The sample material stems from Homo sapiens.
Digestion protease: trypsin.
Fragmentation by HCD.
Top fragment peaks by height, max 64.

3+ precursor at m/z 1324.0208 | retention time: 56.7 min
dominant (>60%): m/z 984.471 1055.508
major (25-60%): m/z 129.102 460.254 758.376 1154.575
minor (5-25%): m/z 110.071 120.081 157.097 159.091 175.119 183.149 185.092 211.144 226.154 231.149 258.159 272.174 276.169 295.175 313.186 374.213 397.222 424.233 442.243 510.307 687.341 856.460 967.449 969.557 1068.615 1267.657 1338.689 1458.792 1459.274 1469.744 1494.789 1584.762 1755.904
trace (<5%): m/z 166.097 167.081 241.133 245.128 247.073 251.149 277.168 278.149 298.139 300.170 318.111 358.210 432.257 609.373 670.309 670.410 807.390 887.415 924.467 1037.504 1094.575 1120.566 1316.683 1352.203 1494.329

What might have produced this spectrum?
SPKFPIWIVGSETHLTVFFAKDMALVAPEAPSEQAR 99%

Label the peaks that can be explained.
immonium H (110.07) | immonium F (120.08) | b3^2 (157.10) | immonium W (159.09) | b2-H2O (167.08) | y1 (175.12) | int PI-CO (183.15) | b2 (185.09) | int PI (211.14) | int PK (226.15) | int FP (245.13) | int DM (247.07) | int HL (251.15) | int IW-CO (272.17) | int KF (276.17) | b3-H2O (295.18) | int APE (298.14) | int IW (300.17) | b3 (313.19) | int DMA (318.11) | int FPI (358.21) | y3 (374.21) | int PIW (397.22) | a4 (432.26) | b4-H2O (442.24) | b4 (460.25) | int PIWI (510.31) | int PIWIV (609.37) | y6-NH3 (670.31) | y6 (687.34) | y7 (758.38) | y8 (887.42) | y9-NH3 (967.45) | b8 (969.56) | y9 (984.47) | y10-H2O (1037.50) | y10 (1055.51) | b9 (1068.62) | y11 (1154.58) | y12 (1267.66) | b23^2 (1316.68) | y13 (1338.69) | b24^2 (1352.20) | y14 (1469.74) | y15 (1584.76) | y32^2 (1755.90)

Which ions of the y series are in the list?
y1, y3, y6, y7, y8, y9, y10, y11, y12, y13, y14, y15 and y32.

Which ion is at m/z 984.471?
The ion observed at m/z 984.471 is y9. It represents the last 9 residues (PEAPSEQAR), charge 1+.

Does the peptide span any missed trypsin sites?
2 in total, after K3 and K21.